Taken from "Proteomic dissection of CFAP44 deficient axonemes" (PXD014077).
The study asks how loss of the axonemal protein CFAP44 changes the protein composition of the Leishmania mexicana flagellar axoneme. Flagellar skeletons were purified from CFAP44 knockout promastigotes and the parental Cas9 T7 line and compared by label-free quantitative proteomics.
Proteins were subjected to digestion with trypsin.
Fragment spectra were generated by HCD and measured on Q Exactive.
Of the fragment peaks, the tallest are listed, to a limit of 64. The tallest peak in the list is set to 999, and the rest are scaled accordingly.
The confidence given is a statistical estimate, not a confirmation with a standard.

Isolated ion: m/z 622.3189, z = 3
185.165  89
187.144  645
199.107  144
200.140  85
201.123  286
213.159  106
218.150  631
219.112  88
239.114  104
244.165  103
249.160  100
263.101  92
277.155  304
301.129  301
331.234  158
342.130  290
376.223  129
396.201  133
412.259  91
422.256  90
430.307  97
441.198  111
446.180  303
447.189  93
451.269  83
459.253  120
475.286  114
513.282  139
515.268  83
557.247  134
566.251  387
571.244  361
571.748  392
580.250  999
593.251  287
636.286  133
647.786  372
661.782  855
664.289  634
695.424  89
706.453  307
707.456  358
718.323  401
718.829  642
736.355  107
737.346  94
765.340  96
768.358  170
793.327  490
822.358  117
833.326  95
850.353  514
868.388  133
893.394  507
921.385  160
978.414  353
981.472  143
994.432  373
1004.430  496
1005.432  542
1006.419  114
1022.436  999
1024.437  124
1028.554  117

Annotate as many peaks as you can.
1022.436 b9, 580.250 b10(2+), 661.782 b11(2+), 718.829 b12(2+) isotope, 664.289 b5, 218.150 y2, 1005.432 b9-18 isotope, 850.353 b7, 893.394 a8, 1004.430 b9-18, 793.327 b6, 718.323 b12(2+), 571.748 b10-18(2+) isotope, 571.244 b10-18(2+), 706.453 y6, 277.155 internal YL, 446.180 b3, 301.129 internal HY, 593.251 b4, 201.123 y2-17, 921.385 b8, 331.234 y3, 513.282 internal HYLV, 376.223 internal YLV, 822.358 a7, 213.159 internal LV, 239.114 internal TH, 249.160 internal YL-28, 430.307 y4, 833.326 b7-17, 422.256 y7(2+), 185.165 internal LV-28, 219.112 internal FA, 200.140 y2-18

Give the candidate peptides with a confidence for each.
RC[Carbamidomethyl]EFAEGATHYLVLAK (confidence 99%)

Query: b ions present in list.
b3, b4, b5, b6, b7, b8, b9, b10, b11 and b12.